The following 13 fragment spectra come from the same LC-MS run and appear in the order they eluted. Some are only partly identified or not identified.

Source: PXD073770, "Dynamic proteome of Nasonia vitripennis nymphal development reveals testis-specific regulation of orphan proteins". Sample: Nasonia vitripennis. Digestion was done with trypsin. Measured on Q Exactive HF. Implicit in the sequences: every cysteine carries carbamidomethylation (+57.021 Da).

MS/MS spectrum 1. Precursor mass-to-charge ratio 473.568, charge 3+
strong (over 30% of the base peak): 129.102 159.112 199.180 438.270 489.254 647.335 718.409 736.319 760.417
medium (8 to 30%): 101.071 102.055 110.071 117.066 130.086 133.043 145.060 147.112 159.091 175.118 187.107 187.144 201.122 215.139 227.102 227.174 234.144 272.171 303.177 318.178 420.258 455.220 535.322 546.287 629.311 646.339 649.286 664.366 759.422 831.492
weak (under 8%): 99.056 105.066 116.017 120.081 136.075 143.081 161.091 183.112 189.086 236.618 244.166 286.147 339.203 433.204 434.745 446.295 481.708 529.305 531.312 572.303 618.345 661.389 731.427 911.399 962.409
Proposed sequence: EVKVPESCWQR as its M+1 isotope
Confidence: almost certain
Mods: only the fixed ones
Theoretical neutral mass: 1416.6820 Da
Ion assignments:
| m/z | ion |
|---|---|
| 101.071 | imm Q |
| 102.055 | a(1) |
| 133.043 | imm C(cam) |
| 159.091 | imm W |
| 175.118 | y(1) |
| 201.122 | a(2) |
| 236.618 | y(3)-NH3^2+ |
| 286.147 | y(2)-NH3 |
| 303.177 | y(2) |
| 339.203 | b(3)-H2O |
| 438.270 | b(4)-H2O |
| 481.708 | y(7)^2+ |
| 489.254 | y(3) |
| 535.322 | b(5)-H2O |
| 649.286 | y(4) |
| 664.366 | b(6)-H2O |
| 736.319 | y(5) |
| 962.409 | y(7) |

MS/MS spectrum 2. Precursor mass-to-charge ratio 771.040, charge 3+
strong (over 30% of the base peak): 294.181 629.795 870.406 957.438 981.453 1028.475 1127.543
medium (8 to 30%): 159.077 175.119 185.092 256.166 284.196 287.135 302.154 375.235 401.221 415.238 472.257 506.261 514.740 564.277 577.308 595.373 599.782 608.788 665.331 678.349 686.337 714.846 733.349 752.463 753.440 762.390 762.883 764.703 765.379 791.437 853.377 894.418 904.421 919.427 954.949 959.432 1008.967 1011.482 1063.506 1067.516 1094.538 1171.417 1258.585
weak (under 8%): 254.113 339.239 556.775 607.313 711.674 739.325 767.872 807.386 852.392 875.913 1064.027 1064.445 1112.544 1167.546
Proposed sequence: SPSVEKDTDKEISSEATPDFK as its M+1 isotope
Confidence: almost certain
Mods: none
Theoretical neutral mass: 2309.0911 Da
Ion assignments:
| m/z | ion |
|---|---|
| 185.092 | b(2) |
| 254.113 | b(3)-H2O |
| 294.181 | y(2) |
| 506.261 | y(4) |
| 599.782 | b(11)-H2O^2+ |
| 607.313 | y(5) |
| 608.788 | b(11)^2+ |
| 665.331 | b(12)^2+ |
| 678.349 | y(6) |
| 764.703 | p-H2O^3+ |
| 807.386 | y(7) |
| 894.418 | y(8) |
| 959.432 | b(9) |
| 981.453 | y(9) |
| 1008.967 | b(19)^2+ |
| 1011.482 | y(18)-NH3^2+ |
| 1063.506 | y(19)^2+ |
| 1094.538 | y(10) |

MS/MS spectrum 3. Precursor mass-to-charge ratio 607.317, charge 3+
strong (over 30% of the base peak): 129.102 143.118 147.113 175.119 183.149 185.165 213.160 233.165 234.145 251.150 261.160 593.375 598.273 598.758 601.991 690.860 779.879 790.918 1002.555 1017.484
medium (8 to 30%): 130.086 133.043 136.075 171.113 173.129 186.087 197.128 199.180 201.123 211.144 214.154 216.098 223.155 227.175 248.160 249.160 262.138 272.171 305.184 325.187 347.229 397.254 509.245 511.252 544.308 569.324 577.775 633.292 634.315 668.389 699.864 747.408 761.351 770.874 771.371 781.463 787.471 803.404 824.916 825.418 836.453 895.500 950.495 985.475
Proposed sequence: VAPINADSTNNEPVHLK as its M+1 isotope
Confidence: highly likely
Mods: none
Theoretical neutral mass: 1817.9272 Da
From protein: Coatomer subunit delta (A0A7M7G9J5)
Protein positions: 266-282
Ion assignments:
| m/z | ion |
|---|---|
| 129.102 | y(1)-H2O |
| 130.086 | y(1)-NH3 |
| 143.118 | a(2) |
| 147.113 | y(1) |
| 171.113 | b(2) |
| 397.254 | y(3) |
| 593.375 | y(5) |
| 771.371 | b(15)-H2O^2+ |
| 824.916 | y(15)^2+ |
| 825.418 | y(15)^2+ M+1 |
| 836.453 | y(7) |
| 950.495 | y(8) |

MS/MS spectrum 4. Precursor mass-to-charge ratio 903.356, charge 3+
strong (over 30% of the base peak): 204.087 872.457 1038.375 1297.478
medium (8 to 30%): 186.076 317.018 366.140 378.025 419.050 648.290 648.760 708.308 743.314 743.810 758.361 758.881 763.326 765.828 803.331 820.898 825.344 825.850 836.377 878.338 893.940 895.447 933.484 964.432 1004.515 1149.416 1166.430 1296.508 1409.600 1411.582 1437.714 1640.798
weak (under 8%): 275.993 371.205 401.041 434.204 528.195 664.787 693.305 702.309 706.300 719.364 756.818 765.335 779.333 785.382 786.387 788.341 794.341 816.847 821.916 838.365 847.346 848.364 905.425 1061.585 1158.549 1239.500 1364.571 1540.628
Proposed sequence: CYRVEQQCDGIMQCDDGTDEAR as its M+2 isotope
Confidence: almost certain
Mods: only the fixed ones
Theoretical neutral mass: 2705.0574 Da
From protein: CD109 antigen (A0A7M7QNJ2)
Protein positions: 810-831
Ion assignments:
| m/z | ion |
|---|---|
| 648.290 | y(6) |
| 648.760 | b(10)^2+ |
| 708.308 | b(5) |
| 763.326 | y(7) |
| 825.850 | b(13)-H2O^2+ |
| 836.377 | b(6) |
| 878.338 | y(8) |
| 964.432 | b(7) |
| 1038.375 | y(9) |
| 1149.416 | y(10)-NH3 |
| 1166.430 | y(10) |
| 1239.500 | b(9) |
| 1296.508 | b(10) |
| 1297.478 | y(11) |
| 1409.600 | b(11) |
| 1540.628 | b(12) |

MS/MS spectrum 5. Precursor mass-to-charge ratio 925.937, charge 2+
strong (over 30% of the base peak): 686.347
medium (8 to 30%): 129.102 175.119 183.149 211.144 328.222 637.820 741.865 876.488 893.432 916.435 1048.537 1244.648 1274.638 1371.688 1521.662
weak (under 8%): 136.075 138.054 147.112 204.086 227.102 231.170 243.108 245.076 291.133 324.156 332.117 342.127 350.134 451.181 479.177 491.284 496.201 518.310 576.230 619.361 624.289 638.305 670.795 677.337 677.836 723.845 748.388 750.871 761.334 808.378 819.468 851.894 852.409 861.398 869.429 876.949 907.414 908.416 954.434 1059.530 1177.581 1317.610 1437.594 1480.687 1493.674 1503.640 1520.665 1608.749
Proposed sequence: FSDEPPEGDKETPFVR as its M+1 isotope
Confidence: almost certain
Mods: none
Theoretical neutral mass: 1848.8530 Da
Ion assignments:
| m/z | ion |
|---|---|
| 175.119 | y(1) |
| 227.102 | int(EP) |
| 245.076 | int(DE) |
| 324.156 | int(EPP) |
| 342.127 | int(DEP) |
| 350.134 | b(3) |
| 451.181 | a(4) |
| 479.177 | b(4) |
| 496.201 | int(PPEGD) |
| 518.310 | y(4) |
| 576.230 | b(5) |
| 619.361 | y(5) |
| 637.820 | y(11)^2+ |
| 677.337 | y(12)-H2O^2+ |
| 677.836 | y(12)-NH3^2+ |
| 686.347 | y(12)^2+ |
| 741.865 | y(13)-H2O^2+ |
| 748.388 | y(6) |
| 750.871 | y(13)^2+ |
| 808.378 | y(14)^2+ |
| 851.894 | y(15)^2+ |
| 876.488 | y(7) |
| 916.435 | p-H2O^2+ |
| 1048.537 | y(9) |
| 1177.581 | y(10) |
| 1274.638 | y(11) |
| 1371.688 | y(12) |

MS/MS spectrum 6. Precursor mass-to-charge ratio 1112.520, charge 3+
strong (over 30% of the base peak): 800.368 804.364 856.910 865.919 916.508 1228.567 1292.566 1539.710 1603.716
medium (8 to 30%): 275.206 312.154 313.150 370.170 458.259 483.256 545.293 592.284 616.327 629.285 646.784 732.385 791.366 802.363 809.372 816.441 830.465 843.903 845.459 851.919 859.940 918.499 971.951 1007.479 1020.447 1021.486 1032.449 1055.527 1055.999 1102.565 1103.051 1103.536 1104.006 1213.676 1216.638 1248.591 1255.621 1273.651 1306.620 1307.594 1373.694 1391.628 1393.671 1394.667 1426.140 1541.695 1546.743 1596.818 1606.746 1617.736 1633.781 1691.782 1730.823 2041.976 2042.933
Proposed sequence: IGPSQPSQHSHVCTTLPDVPYNNPDNVM(ox)GR as its M+2 isotope
Confidence: highly likely
Mods: oxidation on M28
Theoretical neutral mass: 3332.5303 Da
Ion assignments:
| m/z | ion |
|---|---|
| 312.154 | int(PDV) |
| 313.150 | int(PSQ) |
| 370.170 | int(GPSQ) |
| 483.256 | b(5) |
| 592.284 | y(5) |
| 646.784 | y(11)^2+ |
| 800.368 | b(15)-H2O^2+ |
| 802.363 | y(14)^2+ |
| 804.364 | y(7) |
| 809.372 | b(15)^2+ |
| 856.910 | b(16)-H2O^2+ |
| 865.919 | b(16)^2+ |
| 971.951 | b(18)^2+ |
| 1021.486 | b(19)^2+ |
| 1032.449 | y(9) |
| 1228.567 | y(11)-CH4SO |
| 1255.621 | b(12) |
| 1292.566 | y(11) |
| 1391.628 | y(12) |
| 1426.140 | y(25)^2+ |
| 1539.710 | y(14)-CH4SO |
| 1603.716 | y(14) |
| 1617.736 | b(15) |
| 1730.823 | b(16) |
| 2041.976 | b(19) |

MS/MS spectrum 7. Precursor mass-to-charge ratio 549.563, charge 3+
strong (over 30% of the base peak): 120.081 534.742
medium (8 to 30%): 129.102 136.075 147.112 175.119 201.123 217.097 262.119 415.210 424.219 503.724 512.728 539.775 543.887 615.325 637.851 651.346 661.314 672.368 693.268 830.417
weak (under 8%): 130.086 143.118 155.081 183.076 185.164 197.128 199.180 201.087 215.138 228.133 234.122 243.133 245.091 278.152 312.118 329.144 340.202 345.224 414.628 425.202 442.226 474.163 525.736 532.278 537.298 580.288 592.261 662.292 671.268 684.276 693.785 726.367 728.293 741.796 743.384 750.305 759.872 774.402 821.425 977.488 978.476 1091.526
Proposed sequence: FNSDDPNFPTEGLR plus a calcium ion in place of two protons (+37.947 Da), site not determined
Confidence: about even
Ion assignments:
| m/z | ion |
|---|---|
| 120.081 | imm F |
| 175.119 | y(1) |
| 234.122 | a(2) |
| 245.091 | b(2)-NH3 |
| 262.119 | b(2) |
| 345.224 | y(3) |
| 543.887 | p-NH3^3+ |
| 592.261 | y(10)^2+ |
| 672.368 | y(6) |
| 684.276 | y(12)-H2O^2+ |
| 741.796 | y(13)-NH3^2+ |
| 750.305 | y(13)^2+ |

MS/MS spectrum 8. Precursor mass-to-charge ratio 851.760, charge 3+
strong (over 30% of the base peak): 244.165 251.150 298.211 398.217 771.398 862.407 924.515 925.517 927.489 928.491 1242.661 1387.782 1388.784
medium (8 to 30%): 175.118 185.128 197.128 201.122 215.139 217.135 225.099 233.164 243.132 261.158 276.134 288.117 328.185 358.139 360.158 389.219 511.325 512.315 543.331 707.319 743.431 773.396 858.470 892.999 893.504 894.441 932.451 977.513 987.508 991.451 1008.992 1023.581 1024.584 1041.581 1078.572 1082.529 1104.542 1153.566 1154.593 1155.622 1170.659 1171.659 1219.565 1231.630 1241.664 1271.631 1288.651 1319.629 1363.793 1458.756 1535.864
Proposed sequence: IFQFTQLEQEGPFESEVGNKPK as its M+1 isotope
Confidence: almost certain
Mods: none
Theoretical neutral mass: 2551.2595 Da
From protein: Uncharacterized protein (A0A7M7QX20)
Protein positions: 1031-1052
Ion assignments:
| m/z | ion |
|---|---|
| 233.164 | a(2) |
| 244.165 | y(2) |
| 261.158 | b(2) |
| 389.219 | b(3) |
| 543.331 | y(5) |
| 858.470 | y(8) |
| 894.441 | y(16)^2+ |
| 987.508 | y(9) |
| 1008.992 | y(18)^2+ |
| 1082.529 | y(19)^2+ |
| 1231.630 | y(11) |
| 1271.631 | y(12)-NH3 |
| 1288.651 | y(12) |

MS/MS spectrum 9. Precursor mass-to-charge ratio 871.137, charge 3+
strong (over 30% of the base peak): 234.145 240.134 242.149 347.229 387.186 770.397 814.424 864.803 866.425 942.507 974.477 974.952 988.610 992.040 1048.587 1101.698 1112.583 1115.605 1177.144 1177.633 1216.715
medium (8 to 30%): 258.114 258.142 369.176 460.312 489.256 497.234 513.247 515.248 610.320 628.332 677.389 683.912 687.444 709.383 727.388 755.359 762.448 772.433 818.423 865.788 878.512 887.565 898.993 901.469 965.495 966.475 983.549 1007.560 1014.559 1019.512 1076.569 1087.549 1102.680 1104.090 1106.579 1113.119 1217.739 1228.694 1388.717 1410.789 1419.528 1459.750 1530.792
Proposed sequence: EKEQIVSTGDIGHDLTTVNLLLSK as its M+1 isotope
Confidence: almost certain
Mods: none
Theoretical neutral mass: 2609.3912 Da
Ion assignments:
| m/z | ion |
|---|---|
| 234.145 | y(2) |
| 240.134 | b(2)-H2O |
| 242.149 | int(QI) |
| 258.142 | b(2) |
| 347.229 | y(3) |
| 369.176 | b(3)-H2O |
| 387.186 | b(3) |
| 460.312 | y(4) |
| 497.234 | b(4)-H2O |
| 515.248 | b(4) |
| 610.320 | b(5)-H2O |
| 628.332 | b(5) |
| 677.389 | y(12)^2+ |
| 687.444 | y(6) |
| 709.383 | b(6)-H2O |
| 727.388 | b(6) |
| 755.359 | b(14)^2+ |
| 762.448 | y(14)^2+ |
| 814.424 | b(7) |
| 864.803 | p-H2O^3+ |
| 887.565 | y(8) |
| 898.993 | y(17)^2+ |
| 942.507 | y(18)^2+ |
| 988.610 | y(9) |
| 992.040 | y(19)^2+ |
| 1019.512 | b(19)^2+ |
| 1048.587 | y(20)^2+ |
| 1101.698 | y(10) |
| 1104.090 | y(21)-NH3^2+ |
| 1177.144 | y(22)^2+ |
| 1216.715 | y(11) |
| 1410.789 | y(13) |

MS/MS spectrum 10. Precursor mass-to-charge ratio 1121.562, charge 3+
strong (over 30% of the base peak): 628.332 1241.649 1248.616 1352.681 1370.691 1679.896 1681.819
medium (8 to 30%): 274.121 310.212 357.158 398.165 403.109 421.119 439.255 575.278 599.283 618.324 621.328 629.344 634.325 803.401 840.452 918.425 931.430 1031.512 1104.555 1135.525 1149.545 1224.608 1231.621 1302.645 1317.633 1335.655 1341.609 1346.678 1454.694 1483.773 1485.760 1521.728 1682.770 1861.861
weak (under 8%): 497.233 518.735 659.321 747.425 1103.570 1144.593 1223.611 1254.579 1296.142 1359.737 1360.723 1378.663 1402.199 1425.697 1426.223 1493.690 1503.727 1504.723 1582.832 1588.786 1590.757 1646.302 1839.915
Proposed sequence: IPNAHTIGCNAVSWCPVIEPILDNASQQQK as its M+2 isotope
Confidence: almost certain
Mods: only the fixed ones
Theoretical neutral mass: 3359.6391 Da
From protein: Protein SEC13 homolog (100115052, A0A7M7G1W8)
Protein positions: 143-172
Ion assignments:
| m/z | ion |
|---|---|
| 274.121 | int(SW) |
| 310.212 | int(PVI) |
| 357.158 | int(CPV) |
| 439.255 | int(PVIE) |
| 575.278 | b(11)^2+ |
| 618.324 | y(5) |
| 621.328 | y(11)^2+ |
| 634.325 | b(6) |
| 659.321 | b(13)-H2O^2+ |
| 803.401 | y(7) |
| 840.452 | y(15)^2+ |
| 918.425 | y(8) |
| 1031.512 | y(9) |
| 1144.593 | y(10) |
| 1149.545 | b(11) |
| 1241.649 | y(11) |
| 1248.616 | b(12) |
| 1317.633 | b(13)-H2O |
| 1335.655 | b(13) |
| 1352.681 | y(12)-H2O |
| 1370.691 | y(12) |
| 1483.773 | y(13) |
| 1503.727 | b(14)-H2O |
| 1504.723 | b(14)-H2O M+1 |
| 1521.728 | b(14) |
| 1582.832 | y(14) |
| 1679.896 | y(15) |
| 1839.915 | y(16) |

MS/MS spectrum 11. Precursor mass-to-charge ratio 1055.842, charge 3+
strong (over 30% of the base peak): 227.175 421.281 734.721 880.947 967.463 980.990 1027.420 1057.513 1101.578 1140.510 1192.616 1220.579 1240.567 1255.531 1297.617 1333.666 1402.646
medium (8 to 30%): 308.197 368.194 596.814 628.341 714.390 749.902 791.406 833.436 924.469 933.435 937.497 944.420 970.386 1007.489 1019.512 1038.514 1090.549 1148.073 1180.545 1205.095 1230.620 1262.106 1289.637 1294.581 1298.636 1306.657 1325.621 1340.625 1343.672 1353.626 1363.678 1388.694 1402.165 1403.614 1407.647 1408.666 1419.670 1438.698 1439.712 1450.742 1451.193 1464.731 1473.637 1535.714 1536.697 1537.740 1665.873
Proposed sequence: YTPPLIPPRGEVNAADAFDIGSFDEEDTK as its M+1 isotope
Confidence: highly likely
Mods: none
Theoretical neutral mass: 3163.4986 Da
From protein: G protein-coupled receptor kinase (100121113, A0A7M7G5B9)
Protein positions: 467-495
Ion assignments:
| m/z | ion |
|---|---|
| 967.463 | y(27)^3+ |
| 970.386 | y(8) |
| 1027.420 | y(9) |
| 1140.510 | y(10) |
| 1240.567 | y(23)^2+ |
| 1255.531 | y(11) |
| 1353.626 | y(25)^2+ |
| 1402.165 | y(26)^2+ |
| 1473.637 | y(13) |

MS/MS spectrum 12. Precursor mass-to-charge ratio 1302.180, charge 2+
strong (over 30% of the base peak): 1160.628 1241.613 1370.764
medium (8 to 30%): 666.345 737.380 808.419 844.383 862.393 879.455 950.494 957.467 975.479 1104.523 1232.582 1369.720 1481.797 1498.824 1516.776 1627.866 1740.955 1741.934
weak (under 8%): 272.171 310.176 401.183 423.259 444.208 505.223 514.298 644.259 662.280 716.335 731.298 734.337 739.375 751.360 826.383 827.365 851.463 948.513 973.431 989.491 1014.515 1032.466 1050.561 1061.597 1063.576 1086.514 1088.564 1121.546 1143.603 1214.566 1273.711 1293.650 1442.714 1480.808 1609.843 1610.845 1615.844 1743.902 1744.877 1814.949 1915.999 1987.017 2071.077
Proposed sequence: LSLSMSDQLEQPIPLAAAANEIYK as its M+1 isotope
Confidence: almost certain
Mods: none
Theoretical neutral mass: 2601.3360 Da
From protein: Cytokine-like nuclear factor N-PAC (100115847, A0A7M7G5L3)
Protein positions: 468-491
Ion assignments:
| m/z | ion |
|---|---|
| 310.176 | y(2) |
| 423.259 | y(3) |
| 444.208 | int(SDQL) |
| 666.345 | y(5) |
| 734.337 | b(7) |
| 737.380 | y(6) |
| 808.419 | y(7) |
| 844.383 | b(8)-H2O |
| 862.393 | b(8) |
| 879.455 | y(8) |
| 950.494 | y(9) |
| 957.467 | b(9)-H2O |
| 975.479 | b(9) |
| 1063.576 | y(10) |
| 1086.514 | b(10)-H2O |
| 1104.523 | b(10) |
| 1143.603 | y(11)-NH3 |
| 1160.628 | y(11) |
| 1214.566 | b(11)-H2O |
| 1232.582 | b(11) |
| 1273.711 | y(12) |
| 1370.764 | y(13) |
| 1442.714 | b(13) |
| 1480.808 | y(14)-H2O |
| 1481.797 | y(14)-NH3 |
| 1498.824 | y(14) |
| 1609.843 | y(15)-H2O |
| 1610.845 | y(15)-NH3 |
| 1627.866 | y(15) |
| 1740.955 | y(16) |
| 2071.077 | y(19) |

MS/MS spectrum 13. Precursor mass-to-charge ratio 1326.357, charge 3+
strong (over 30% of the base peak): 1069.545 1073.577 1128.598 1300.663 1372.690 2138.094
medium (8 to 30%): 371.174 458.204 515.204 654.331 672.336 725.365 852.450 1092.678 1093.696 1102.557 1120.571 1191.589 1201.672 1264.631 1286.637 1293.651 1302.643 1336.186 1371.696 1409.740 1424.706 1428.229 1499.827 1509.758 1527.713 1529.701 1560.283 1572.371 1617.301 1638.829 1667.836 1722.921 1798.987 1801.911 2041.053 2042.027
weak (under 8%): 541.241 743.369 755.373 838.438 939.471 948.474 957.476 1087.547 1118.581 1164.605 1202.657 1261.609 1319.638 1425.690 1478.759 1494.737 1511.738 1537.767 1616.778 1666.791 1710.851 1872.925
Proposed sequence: ALPCLSTITYLAAPNSETASDWINALKPLCVSQLTR as its M+2 isotope
Confidence: highly likely
Mods: only the fixed ones
Theoretical neutral mass: 3974.0282 Da
From protein: Ras GTPase-activating protein 1 (A0A7M7Q9Z1)
Protein positions: 447-482
Ion assignments:
| m/z | ion |
|---|---|
| 371.174 | int(LPC) |
| 458.204 | int(PCLS) |
| 672.336 | int(PCLSTI) |
| 725.365 | b(7)-H2O |
| 743.369 | b(7) |
| 838.438 | b(8)-H2O |
| 1073.577 | y(9) |
| 1102.557 | b(10)-H2O |
| 1120.571 | b(10) |
| 1201.672 | y(10) |
| 1300.663 | y(23)^2+ |
| 1336.186 | y(24)^2+ |
| 1371.696 | y(25)^2+ |
| 1428.229 | y(26)^2+ |
| 1499.827 | y(13) |
| 1509.758 | y(27)^2+ |
| 1560.283 | y(28)^2+ |
| 1710.851 | y(31)^2+ |
| 1798.987 | y(15) |